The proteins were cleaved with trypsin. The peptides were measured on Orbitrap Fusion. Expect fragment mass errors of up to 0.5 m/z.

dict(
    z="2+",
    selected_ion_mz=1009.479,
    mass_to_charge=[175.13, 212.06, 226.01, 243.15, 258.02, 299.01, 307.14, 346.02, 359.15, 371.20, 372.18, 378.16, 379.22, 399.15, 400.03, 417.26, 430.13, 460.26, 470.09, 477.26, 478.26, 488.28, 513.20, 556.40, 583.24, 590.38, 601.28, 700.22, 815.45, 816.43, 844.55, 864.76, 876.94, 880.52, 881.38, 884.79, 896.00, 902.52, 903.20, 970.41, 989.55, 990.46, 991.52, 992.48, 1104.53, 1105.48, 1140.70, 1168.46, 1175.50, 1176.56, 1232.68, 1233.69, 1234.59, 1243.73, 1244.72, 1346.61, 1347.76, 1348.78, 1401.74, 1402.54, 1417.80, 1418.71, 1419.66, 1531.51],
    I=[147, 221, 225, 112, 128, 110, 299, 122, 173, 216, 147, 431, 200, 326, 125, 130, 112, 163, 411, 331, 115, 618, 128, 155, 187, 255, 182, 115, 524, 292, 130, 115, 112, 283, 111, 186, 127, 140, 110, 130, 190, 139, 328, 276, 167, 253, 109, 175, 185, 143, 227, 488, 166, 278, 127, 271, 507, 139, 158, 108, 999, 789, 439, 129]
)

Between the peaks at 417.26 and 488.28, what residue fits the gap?
The spacing comes out at 71.02. That corresponds to alanine (A), residue mass 71.04.

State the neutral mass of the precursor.
The neutral mass is 2016.943 Da, from (m/z − 1.00728) × 2.

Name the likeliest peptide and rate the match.
ETDAAIANGADSSPQLVAC(cam)K, almost certain, 99%

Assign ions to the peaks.
1417.80 → y14+
1418.71 → y14+ iso1
488.28 → b5+
815.45 → y7+
378.16 → y3+
470.09 → b5-H2O+
477.26 → y4+
399.15 → b4-H2O+
307.14 → y2+
816.43 → y7+ iso1
1346.61 → y13+
590.38 → y5+
1232.68 → y12+
989.55 → y9+
583.24 → b6-H2O+
1175.50 → y11+
601.28 → b6+
1104.53 → y10+
460.26 → a5+ or y4-NH3+
1176.56 → y11+ iso1
902.52 → y8+
990.46 → y9+ iso1
417.26 → b4+
400.03 → b4-H2O+ iso1
346.02 → b3+
478.26 → y4+ iso1

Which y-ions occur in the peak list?
y2, y3, y4, y5, y7, y8, y9, y10, y11, y12, y13 and y14.

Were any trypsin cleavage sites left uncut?
Count: 0.

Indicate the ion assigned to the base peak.
m/z 1417.80 is labelled y14+, which refers to the last 14 residues (ANGADSSPQLVACK), charge 1+.